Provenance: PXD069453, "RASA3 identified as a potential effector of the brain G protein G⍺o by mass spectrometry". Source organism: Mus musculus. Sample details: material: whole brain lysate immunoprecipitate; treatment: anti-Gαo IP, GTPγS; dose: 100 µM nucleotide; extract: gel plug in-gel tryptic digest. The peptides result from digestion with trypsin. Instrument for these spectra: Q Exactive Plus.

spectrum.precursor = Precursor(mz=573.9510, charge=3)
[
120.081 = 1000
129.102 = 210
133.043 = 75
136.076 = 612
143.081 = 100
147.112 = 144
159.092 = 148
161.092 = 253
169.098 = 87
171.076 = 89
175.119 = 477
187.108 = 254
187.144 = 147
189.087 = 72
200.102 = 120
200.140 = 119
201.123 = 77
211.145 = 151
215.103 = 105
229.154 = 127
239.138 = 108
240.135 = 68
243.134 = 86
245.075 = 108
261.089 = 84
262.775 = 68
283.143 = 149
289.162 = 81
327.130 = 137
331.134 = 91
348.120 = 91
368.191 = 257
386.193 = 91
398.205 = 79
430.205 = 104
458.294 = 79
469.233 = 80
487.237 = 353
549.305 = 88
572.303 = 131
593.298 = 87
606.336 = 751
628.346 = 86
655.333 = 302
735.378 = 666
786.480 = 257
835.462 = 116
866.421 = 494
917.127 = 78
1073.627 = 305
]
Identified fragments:
175.12 y_1
289.16 y_2
606.34 y_5
735.38 y_6
368.19 y_6 2+
866.42 y_7
386.19 b_3
487.24 b_4
655.33 b_6
239.14 b_2-H2O
469.23 b_4-H2O
229.15 a_2
143.08 internal AA
169.10 internal PA
200.10 internal AQ
240.14 internal PAA
243.13 internal LE
261.09 internal ME
120.08 imm. F
Suggested sequence: [Acetyl]-TLETPAAQMEGFLNR (90%)
Elemental formula: C74H118N20O25S
Theoretical neutral mass: 1718.8298 Da
Mass error: +0.8 ppm
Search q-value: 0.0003
Measured neutral mass: 1718.831 Da
Order not shown by the fragments: T1-E3, P5-A6, A7-Q8, G11-L13